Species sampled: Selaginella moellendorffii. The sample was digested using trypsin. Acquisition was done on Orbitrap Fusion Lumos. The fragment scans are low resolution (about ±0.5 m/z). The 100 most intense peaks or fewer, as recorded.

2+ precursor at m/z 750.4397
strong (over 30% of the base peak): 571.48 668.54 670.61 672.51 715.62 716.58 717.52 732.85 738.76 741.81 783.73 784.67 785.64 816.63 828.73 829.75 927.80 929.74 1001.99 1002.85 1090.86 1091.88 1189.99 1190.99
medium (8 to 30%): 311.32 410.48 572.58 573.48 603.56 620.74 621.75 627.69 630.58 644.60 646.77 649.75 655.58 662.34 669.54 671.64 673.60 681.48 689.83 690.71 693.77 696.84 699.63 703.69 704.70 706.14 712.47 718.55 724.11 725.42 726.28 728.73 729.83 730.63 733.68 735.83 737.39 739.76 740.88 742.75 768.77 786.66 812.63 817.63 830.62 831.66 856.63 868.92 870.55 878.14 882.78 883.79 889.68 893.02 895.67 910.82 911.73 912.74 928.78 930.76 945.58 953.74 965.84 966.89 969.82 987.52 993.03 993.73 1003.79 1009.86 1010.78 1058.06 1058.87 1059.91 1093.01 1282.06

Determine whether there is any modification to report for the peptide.
Nope.

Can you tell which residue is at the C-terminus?
K (lysine).

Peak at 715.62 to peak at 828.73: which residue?
The peaks are 113.11 apart, matching leucine or isoleucine (L/I) with residue mass 113.08.

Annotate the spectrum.
* 715.62 = y6
* 1090.86 = y9
* 1091.88 = y9 M+1
* 741.81 = precursor-18^2
* 828.73 = y7
* 785.64 = b7
* 927.80 = y8
* 716.58 = y6 M+1
* 672.51 = b6
* 1189.99 = y10
* 829.75 = y7 M+1
* 928.78 = y8 M+1
* 786.66 = b7 M+1
* 673.60 = b6 M+1
* 410.48 = b4
* 311.32 = b3
* 693.77 = y12^2
* 573.48 = b5
* 655.58 = b6-17
* 882.78 = b8

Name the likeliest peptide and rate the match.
{"NPVVYVLPMLNIK": "confident, 99%"}

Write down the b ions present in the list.
b3, b4, b5, b6, b7 and b8.